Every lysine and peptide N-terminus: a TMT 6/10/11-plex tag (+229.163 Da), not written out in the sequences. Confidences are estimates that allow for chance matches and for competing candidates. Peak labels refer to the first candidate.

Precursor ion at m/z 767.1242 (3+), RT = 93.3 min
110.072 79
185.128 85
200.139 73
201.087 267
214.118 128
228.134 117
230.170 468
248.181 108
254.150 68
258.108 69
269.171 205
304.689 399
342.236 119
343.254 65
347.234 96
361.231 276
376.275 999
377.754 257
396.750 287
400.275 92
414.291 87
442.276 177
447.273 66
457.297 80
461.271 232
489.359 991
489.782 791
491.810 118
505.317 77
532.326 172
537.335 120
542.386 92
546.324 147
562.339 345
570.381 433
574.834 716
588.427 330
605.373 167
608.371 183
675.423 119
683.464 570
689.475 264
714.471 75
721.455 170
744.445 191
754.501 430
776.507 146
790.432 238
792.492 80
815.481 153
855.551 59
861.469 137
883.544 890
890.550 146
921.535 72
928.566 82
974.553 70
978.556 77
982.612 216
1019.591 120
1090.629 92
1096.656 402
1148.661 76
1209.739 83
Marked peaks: y1 376.275; y2 489.359; y3 588.427; y4 689.475; y5 776.507; y6 890.550; y7 1019.591; y8 1090.629; b1 343.254; b2 400.275; b3 457.297; b4 570.381; b5 683.464; b6 754.501; b7 883.544; b8 982.612; b9 1096.656; b10 1209.739; a4 542.386; a7 855.551; int(IA) 185.128; int(NL-28) 200.139; int(AE) 201.087; int(VN) 214.118; int(NL) 228.134; intact tag 230.170
First choice: LGGIIAEVNLAENSTVIK
ID confidence: 99%
Modifications: only the fixed ones; Calculated monoisotopic mass: 2298.3564 Da; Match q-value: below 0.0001; Taxon: Equus caballus

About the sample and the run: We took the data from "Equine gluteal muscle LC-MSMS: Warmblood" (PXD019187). Species sampled: Equus caballus. Experimental condition: strain: Warmblood; material: gluteus medius muscle; mixed groups: myofibrillar myopathy and control horses in one TMT10 set; extract: RIPA buffer protein extract, tryptic peptides. The protein sample was treated with trypsin for digestion. Instrument | Q Exactive HF.